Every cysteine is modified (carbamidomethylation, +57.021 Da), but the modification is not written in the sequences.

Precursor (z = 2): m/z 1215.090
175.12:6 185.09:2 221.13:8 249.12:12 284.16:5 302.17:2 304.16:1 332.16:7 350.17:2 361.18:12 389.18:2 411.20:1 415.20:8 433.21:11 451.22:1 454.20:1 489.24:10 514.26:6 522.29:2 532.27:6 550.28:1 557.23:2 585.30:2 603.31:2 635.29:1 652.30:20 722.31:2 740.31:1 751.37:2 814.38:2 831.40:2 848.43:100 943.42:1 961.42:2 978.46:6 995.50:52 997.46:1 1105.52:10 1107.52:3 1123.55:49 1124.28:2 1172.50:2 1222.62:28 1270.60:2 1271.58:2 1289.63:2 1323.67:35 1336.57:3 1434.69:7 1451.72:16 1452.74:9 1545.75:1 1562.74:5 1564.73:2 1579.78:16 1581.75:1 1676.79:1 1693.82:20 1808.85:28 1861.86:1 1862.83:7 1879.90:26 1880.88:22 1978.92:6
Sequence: TFTTVADNQQTVQFPVYQGER
Match probability: 99%
Intensity explained: 82%
Bond coverage: 19 of 20
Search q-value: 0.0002
Residues whose order the peaks leave open: T1-F2
Peak identities:
- 848.43: y7+
- 995.50: y8+
- 1123.55: y9+
- 1323.67: y11+
- 1808.85: y15+
- 1222.62: y10+
- 1879.90: y16+
- 652.30: y5+
- 1693.82: y14+
- 1451.72: y12+
- 1579.78: y13+
- 361.18: y3+
- 249.12: b2+
- 433.21: b4-H2O+
- 489.24: y4+
- 221.13: a2+
- 1434.69: b13+
- 332.16: b3-H2O+
- 978.46: b9+
- 175.12: y1+
- 532.27: b5-H2O+
- 1562.74: y13-NH3+
- 831.40: y7-NH3+
- 751.37: y6+
- 961.42: b9-NH3+
- 350.17: b3+
- 603.31: b6-H2O+
- 522.29: a5+
- 1564.73: b14-NH3+
- 1861.86: y16-H2O+
- 1581.75: b14+
- 451.22: b4+
- 1676.79: y14-NH3+
- 550.28: b5+
- 304.16: y2+

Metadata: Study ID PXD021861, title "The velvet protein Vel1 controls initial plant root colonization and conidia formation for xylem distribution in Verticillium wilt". Taxon: Verticillium dahliae JR2. Sample conditions: strain: JR2; material: mycelium; medium: potato dextrose medium; time: 72 h growth; extract: GFP-Trap affinity pull-down. The peptides result from digestion with trypsin. The experiment used Q Exactive HF as its mass spectrometer. Fragments with a clear isotope pattern were recalculated as singly charged ions.